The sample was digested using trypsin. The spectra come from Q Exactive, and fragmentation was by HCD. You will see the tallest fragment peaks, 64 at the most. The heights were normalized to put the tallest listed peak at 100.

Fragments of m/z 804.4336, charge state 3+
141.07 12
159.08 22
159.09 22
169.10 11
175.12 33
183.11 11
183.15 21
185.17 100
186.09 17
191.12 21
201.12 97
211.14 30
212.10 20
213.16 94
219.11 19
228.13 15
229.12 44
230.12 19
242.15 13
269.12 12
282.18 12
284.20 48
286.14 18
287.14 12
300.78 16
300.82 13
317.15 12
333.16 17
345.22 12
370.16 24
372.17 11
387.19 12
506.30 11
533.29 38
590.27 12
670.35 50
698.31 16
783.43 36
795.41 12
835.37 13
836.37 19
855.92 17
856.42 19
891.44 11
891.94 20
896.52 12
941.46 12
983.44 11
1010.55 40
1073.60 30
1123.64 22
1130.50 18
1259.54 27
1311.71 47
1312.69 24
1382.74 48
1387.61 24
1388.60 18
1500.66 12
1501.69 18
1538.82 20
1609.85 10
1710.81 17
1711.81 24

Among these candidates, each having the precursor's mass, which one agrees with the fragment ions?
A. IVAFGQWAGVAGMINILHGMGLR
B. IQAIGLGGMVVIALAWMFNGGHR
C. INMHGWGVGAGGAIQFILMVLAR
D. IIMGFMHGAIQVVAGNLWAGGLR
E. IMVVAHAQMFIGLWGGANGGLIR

Best fit: A

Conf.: 0.99
Peak annotations:
Imm-W	159.09
y1	175.12
a2	185.17
int. GQ	186.09
int. AF-CO	191.12
b2	213.16
int. AF	219.11
int. IN	228.13
b3	284.20
int. FGQ	333.16
y3	345.22
int. GQW	372.17
y5	533.29
y6	670.35
y7	783.43
y8	896.52
y9	1010.55
y10	1123.64
y12	1311.71
y13	1382.74
y15	1538.82
y16	1609.85